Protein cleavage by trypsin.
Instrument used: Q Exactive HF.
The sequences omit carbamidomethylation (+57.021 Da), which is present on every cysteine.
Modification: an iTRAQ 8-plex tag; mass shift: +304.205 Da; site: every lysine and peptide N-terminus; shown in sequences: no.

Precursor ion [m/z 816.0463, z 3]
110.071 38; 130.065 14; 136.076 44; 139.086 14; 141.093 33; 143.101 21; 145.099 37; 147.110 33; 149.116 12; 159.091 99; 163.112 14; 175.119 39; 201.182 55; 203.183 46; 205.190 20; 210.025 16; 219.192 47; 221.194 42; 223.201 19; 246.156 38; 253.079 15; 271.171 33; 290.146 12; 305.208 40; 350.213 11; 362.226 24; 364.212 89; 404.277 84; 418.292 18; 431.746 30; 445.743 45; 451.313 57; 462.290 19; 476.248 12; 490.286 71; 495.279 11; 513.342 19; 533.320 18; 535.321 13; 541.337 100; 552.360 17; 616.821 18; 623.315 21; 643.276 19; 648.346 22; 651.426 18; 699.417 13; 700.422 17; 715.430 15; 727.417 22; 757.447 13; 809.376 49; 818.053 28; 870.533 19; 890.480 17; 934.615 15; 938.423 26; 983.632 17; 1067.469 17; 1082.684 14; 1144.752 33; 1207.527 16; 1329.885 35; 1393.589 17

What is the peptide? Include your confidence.
VHWYVGEGM[Oxidation]EEGEFTEAR (0.99)

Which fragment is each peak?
{"y1": 175.119, "y2": 246.156, "y4": 476.248, "y5": 623.315, "y7": 809.376, "y8": 938.423, "y9": 1067.469, "b1": 404.277, "b2": 541.337, "b2^2": 271.171, "b3": 727.417, "b3^2": 364.212, "b4": 890.480, "b4^2": 445.743, "b5^2": 495.279, "b8^2": 616.821, "y11-CH4SO": 1207.527, "y13-CH4SO": 1393.589, "a2": 513.342, "a3": 699.417, "immonium H": 110.071, "immonium Y": 136.076, "immonium W": 159.091}